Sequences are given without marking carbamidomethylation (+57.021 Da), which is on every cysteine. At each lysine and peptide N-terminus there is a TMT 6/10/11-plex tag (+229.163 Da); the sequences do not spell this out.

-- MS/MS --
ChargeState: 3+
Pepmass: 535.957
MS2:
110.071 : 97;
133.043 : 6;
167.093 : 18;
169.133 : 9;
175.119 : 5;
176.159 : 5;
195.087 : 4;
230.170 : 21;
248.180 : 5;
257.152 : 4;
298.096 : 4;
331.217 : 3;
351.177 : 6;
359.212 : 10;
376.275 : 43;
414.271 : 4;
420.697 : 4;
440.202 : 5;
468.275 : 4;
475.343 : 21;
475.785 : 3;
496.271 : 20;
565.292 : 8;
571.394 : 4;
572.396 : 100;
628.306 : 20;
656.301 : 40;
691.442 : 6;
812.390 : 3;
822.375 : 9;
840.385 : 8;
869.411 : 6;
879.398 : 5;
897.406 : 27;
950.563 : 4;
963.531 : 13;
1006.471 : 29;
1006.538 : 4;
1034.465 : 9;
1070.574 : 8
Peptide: EHCPSGHPVK
Confidence: 99%
Modified residues: only the fixed ones
Matched intensity: 88%
Cleavages seen: 8 of 9
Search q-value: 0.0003
Protein match: MPN domain-containing protein (NEMVEDRAFT_v1g185061, A7S335)
Protein's organism: Nematostella vectensis
Neutral mass: 1604.849 Da
Order not shown by the fragments: P4-S5
Peak assignments: 572.396 y3 | 110.071 H immonium | 376.275 y1 | 656.301 b3 | 1006.471 a7 | 897.406 b6 | 475.343 y2 | 230.170 intact tag | 628.306 a3 | 496.271 b2 | 167.093 int. GH-CO | 359.212 b1 | 1034.465 b7 | 822.375 b5-H2O | 840.385 b5 | 133.043 C(cam) immonium | 691.442 y4-H2O | 869.411 a6 | 879.398 b6-H2O | 440.202 b6-H2O++ | 298.096 int. HC | 468.275 a2 | 195.087 int. GH | 420.697 b5++ | 950.563 y7 | 812.390 a5 | 475.785 y7++ | 331.217 a1

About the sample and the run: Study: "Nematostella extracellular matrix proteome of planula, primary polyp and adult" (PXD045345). Organism(s): Nematostella vectensis. The sample: material: decellularized mesoglea (extracellular matrix). Enzyme used for proteolysis: trypsin. Note that the instrument was Q Exactive.